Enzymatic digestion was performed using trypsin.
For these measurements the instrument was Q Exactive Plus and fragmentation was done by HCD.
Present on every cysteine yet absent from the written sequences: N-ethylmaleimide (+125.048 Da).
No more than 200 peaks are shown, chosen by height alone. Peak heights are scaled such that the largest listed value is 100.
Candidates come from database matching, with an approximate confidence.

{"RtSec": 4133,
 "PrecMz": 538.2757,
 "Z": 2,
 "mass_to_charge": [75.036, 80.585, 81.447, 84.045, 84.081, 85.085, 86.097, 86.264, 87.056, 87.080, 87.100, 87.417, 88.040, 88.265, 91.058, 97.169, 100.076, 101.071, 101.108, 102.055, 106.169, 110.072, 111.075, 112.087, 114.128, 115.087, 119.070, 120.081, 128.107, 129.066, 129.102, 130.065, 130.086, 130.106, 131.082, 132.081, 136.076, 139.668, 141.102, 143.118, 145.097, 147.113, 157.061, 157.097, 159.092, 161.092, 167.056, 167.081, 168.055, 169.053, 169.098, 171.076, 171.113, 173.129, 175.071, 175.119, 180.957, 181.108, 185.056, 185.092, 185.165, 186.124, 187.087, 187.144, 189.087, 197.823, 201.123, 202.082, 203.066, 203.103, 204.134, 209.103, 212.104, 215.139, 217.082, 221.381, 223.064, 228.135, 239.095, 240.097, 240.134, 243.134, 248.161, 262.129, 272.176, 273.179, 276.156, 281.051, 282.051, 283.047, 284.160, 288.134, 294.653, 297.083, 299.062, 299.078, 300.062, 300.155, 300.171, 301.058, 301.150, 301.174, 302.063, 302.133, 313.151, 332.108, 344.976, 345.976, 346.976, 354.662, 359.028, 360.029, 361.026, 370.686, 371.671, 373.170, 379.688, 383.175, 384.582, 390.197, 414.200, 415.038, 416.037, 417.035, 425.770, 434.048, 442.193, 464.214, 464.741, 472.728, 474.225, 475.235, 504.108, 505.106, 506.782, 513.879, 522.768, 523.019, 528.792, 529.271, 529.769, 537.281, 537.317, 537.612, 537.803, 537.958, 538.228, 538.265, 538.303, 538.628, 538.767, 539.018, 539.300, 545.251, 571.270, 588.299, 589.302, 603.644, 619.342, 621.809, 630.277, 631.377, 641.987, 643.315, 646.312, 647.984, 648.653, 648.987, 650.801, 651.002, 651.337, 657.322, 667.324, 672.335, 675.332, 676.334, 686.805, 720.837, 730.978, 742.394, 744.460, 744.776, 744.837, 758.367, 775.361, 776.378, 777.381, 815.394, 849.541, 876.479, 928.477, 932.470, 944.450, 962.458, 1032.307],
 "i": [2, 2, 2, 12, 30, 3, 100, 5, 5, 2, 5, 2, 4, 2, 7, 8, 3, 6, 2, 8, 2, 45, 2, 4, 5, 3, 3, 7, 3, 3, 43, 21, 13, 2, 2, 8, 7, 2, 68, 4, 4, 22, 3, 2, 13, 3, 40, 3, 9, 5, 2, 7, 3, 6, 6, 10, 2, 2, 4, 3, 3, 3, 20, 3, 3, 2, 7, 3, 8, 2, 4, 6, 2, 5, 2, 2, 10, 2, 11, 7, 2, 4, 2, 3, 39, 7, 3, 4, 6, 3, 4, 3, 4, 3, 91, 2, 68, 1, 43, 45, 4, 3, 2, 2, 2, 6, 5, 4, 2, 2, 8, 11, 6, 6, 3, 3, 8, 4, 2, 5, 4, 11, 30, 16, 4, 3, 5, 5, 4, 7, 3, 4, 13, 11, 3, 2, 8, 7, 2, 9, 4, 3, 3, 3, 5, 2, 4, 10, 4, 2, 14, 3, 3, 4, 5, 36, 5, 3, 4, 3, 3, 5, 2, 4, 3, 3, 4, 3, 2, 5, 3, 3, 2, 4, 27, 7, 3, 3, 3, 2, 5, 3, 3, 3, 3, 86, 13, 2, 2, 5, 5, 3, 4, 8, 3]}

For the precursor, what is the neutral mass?
It is 1074.537 Da, since (m/z − 1.00728) × 2 gives that value.

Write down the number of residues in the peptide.
Its length is 9 residues.

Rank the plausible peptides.
LWTSPTNEK
P(correct): 99%
Other possibilities: none found

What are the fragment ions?
immonium L/I = 86.097, y7 = 776.378, y1-H2O = 129.102, b2 = 300.171, a2 = 272.176, y5 = 588.299, immonium K-NH3 = 84.081, y6 = 675.332, y1 = 147.113, immonium W = 159.092, y7 isotope = 777.381, y1-NH3 = 130.086, immonium E-H2O = 84.045, prec-H2O^2+ = 529.271, y7-H2O^2+ = 379.688, y8 = 962.458, immonium E = 102.055, y8-H2O^2+ = 472.728, a2 isotope = 273.179, y6 isotope = 676.334, y3 = 390.197, y5 isotope = 589.302, internal PTNE = 442.193, immonium N = 87.056, y5-NH3 = 571.270, y5^2+ = 294.653, prec-H2O^2+ isotope = 529.769, y8-H2O = 944.450, y2 = 276.156, immonium K-NH3 isotope = 85.085, y6-H2O = 657.322, b2 isotope = 301.174, y7-H2O = 758.367, y3-NH3 = 373.170, internal PTN = 313.151, y1-H2O isotope = 130.106, immonium K = 101.108

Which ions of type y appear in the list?
y1, y2, y3, y5, y6, y7 and y8.

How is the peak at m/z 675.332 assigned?
At m/z 675.332: y6, corresponding to the last 6 residues (SPTNEK), charge 1+.

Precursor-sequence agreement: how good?
Referenced to the computed m/z of 538.2746, the error is +2.1 ppm.